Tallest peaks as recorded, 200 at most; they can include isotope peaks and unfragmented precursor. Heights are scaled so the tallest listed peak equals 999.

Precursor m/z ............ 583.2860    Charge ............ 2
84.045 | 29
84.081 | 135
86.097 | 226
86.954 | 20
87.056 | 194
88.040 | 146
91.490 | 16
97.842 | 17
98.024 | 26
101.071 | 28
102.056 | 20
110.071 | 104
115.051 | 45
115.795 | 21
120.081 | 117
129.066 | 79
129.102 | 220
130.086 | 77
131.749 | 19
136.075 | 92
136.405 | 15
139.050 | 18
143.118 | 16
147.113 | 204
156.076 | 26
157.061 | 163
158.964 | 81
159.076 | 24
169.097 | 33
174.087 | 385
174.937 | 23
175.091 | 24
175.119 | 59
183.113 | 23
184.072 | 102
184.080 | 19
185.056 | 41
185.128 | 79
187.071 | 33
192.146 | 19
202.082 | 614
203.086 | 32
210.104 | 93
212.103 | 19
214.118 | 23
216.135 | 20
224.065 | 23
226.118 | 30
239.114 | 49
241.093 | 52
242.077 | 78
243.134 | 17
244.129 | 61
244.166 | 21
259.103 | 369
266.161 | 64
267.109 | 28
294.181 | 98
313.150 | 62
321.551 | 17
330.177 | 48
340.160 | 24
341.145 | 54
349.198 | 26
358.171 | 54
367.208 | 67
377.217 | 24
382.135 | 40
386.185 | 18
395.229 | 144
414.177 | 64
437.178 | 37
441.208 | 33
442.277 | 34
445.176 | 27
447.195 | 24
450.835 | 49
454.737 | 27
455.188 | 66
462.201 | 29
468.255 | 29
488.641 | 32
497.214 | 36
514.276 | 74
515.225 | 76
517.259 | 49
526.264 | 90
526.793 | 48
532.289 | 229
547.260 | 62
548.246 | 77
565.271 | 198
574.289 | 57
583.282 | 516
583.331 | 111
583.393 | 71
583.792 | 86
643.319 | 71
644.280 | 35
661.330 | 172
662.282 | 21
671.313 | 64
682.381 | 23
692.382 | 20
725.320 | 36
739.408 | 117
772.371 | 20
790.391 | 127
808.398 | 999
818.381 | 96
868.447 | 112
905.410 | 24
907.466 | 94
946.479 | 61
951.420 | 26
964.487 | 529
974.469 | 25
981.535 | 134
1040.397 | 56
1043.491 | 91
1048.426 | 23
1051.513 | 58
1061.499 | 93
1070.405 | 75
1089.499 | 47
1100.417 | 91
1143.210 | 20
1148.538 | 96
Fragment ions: 147.113 y1 +K, 294.181 y2 +F, 395.229 y3 +T, 532.289 y4 +H, 661.330 y5 +E, 808.398 y6 +F, 907.466 y7 +V, 964.487 y8 +G, 1051.513 y9 +S, 526.264 y9++, 202.082 b2 +NS, 259.103 b3 +G, 358.171 b4 +V, 129.102 y1-H2O, 130.086 y1-NH3, 377.217 y3-H2O, 514.276 y4-H2O, 643.319 y5-H2O, 790.391 y6-H2O, 946.479 y8-H2O, 517.259 y9-H2O++, 184.072 b2-H2O, 185.056 b2-NH3, 241.093 b3-H2O, 242.077 b3-NH3, 340.160 b4-H2O, 341.145 b4-NH3, 87.056 a1, 174.087 a2, 330.177 a4, 583.282 parent++, 226.118 SGV-H2O internal, 239.114 HT internal, 244.129 SGV internal, 267.109 EH internal, 386.185 HTF internal, 414.177 FEH internal, 515.225 FEHT internal, 84.045 imm. E-H2O, 84.081 imm. K-NH3, 102.056 imm. E, 110.071 imm. H, 120.081 imm. F, 175.091 a2 iso1, 203.086 b2 iso1
Possible sequences:
1. NSGVFEHTFK [99%]
Modified residues: none | Precursor error: +0.9 ppm | Share of listed intensity explained: 60% | Backbone bonds with an ion: 9 of 9 | From protein: Uncharacterized protein (NVIE_016740, A0A060HS03) | Species: Nitrososphaera viennensis | Precursor neutral mass: 1164.557 Da | Residues whose order the peaks leave open: none

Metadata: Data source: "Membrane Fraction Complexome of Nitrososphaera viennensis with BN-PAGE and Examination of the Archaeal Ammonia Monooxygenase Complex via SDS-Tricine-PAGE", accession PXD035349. Sample: Nitrososphaera viennensis EN76. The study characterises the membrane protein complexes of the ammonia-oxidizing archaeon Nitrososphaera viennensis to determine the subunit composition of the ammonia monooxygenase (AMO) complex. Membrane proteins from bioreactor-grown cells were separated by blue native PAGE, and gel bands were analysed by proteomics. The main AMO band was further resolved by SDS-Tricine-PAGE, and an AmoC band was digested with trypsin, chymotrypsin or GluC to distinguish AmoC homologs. Sample conditions: strain: EN76; material: membrane fraction; medium: freshwater medium with ammonium chloride and pyruvate; setting: continuous bioreactor culture; extract: n-dodecyl-beta-D-maltoside solubilised membrane proteins, gel bands. The digesting enzyme was trypsin. Instrument of acquisition: Q Exactive HF. Charge deconvolution was applied to those fragments whose charge was readable.